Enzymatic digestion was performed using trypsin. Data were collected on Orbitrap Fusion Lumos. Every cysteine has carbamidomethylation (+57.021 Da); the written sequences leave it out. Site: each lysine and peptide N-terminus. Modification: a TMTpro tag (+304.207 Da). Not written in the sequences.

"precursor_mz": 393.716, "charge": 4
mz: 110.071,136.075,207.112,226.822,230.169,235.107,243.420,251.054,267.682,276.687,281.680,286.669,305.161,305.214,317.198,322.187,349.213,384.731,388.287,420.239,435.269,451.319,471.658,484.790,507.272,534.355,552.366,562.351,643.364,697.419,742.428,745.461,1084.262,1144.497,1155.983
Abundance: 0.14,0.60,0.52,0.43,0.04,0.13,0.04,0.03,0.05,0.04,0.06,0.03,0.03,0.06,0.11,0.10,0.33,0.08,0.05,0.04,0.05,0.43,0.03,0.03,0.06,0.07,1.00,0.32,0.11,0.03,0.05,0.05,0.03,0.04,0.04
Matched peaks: 110.071 = H immonium | 286.669 = y4^2 | 305.161 = y2-17 | 305.214 = tag ion | 322.187 = y2 | 420.239 = b1 | 435.269 = y3 | 507.272 = b2 | 643.364 = y5 | 742.428 = y6
Suggested sequence: DSWHVAHIFR - 90%
Modifications: only the fixed ones
Matched intensity: 13%
Bonds covered: 7 of 9